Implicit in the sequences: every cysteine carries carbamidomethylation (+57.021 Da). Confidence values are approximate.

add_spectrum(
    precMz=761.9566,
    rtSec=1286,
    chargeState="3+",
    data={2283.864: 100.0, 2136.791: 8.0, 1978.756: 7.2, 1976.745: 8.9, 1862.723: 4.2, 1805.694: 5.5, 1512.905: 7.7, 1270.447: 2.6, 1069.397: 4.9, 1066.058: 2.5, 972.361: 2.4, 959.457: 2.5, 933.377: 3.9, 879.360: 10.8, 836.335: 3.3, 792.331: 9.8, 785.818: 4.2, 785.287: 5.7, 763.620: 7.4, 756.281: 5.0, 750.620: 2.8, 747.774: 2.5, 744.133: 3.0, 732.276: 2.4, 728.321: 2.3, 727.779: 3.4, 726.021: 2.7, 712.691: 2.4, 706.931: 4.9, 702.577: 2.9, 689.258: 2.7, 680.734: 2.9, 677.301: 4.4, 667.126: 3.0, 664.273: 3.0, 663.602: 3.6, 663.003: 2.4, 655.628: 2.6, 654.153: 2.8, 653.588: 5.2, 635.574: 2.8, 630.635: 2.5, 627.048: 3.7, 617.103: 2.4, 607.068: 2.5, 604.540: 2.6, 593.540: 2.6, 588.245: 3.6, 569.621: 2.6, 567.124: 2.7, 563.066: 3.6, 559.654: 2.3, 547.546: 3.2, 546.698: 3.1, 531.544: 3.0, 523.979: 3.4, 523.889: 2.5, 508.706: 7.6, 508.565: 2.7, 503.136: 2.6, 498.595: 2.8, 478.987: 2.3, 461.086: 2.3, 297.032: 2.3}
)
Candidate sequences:
1) FCNGHVDCYDHSDENCVR 0.99
Modifications: only the fixed ones; Elemental formula: C91H130N30O34S3; Theoretical neutral mass: 2282.8528 Da; Source protein: Very low-density lipoprotein receptor-like (lrp13, A0A8C9ZWA4); Measured neutral mass: 2282.848 Da; Residues the ladder does not order: H5-V6, C8-D10, E14-R18
What each peak is:
mz,ion
2283.864,p
879.360,y7
792.331,y6
1976.745,y16
2136.791,y17
508.706,y8++
785.287,y12++
1805.694,y14
756.281,p-NH3+++
677.301,y5
1862.723,y15
727.779,y11++

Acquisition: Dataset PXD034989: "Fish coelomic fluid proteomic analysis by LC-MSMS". Proteins were digested with trypsin. The peptides were measured on timsTOF Pro.